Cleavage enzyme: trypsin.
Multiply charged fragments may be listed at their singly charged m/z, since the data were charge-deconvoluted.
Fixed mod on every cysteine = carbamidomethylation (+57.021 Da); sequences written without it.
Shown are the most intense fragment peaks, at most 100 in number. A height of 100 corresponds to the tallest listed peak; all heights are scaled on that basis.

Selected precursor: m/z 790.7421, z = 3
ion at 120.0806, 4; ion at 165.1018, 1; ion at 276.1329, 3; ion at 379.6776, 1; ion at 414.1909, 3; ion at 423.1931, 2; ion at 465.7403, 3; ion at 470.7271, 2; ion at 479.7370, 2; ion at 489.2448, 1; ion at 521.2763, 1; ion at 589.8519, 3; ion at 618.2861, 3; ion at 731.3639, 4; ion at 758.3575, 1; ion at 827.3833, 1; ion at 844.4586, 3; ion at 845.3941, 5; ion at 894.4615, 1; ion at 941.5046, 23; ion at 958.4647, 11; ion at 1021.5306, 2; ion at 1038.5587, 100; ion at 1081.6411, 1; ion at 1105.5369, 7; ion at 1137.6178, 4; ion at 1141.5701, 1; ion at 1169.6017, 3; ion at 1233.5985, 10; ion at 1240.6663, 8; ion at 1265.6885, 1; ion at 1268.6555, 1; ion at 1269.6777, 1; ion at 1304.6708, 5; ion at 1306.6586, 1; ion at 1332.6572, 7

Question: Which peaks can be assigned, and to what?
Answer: {"120.0806": "immonium F", "276.1329": "internal-FQ", "379.6776": "b6++", "414.1909": "b7-H2O++", "423.1931": "b7++", "470.7271": "b8-H2O++", "479.7370": "b8++", "489.2448": "y4", "618.2861": "y5", "731.3639": "y6", "758.3575": "b6", "827.3833": "b7-H2O", "844.4586": "y7", "845.3941": "b7", "941.5046": "y8", "958.4647": "b8", "1021.5306": "y9-NH3", "1038.5587": "y9", "1105.5369": "b9", "1137.6178": "y10", "1169.6017": "b10-CH4SO", "1233.5985": "b10", "1265.6885": "y11", "1304.6708": "a11", "1332.6572": "b11"}

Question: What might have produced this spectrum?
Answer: PREEVM[Oxidation]SLFQVPPLLEENAR
Estimated confidence: highly likely, 95%

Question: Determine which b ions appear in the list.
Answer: b6, b7, b8, b9, b10 and b11.

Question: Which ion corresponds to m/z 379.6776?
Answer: Assignment for m/z 379.6776: b6++, i.e. the first 6 residues (PREEVM), charge 2+.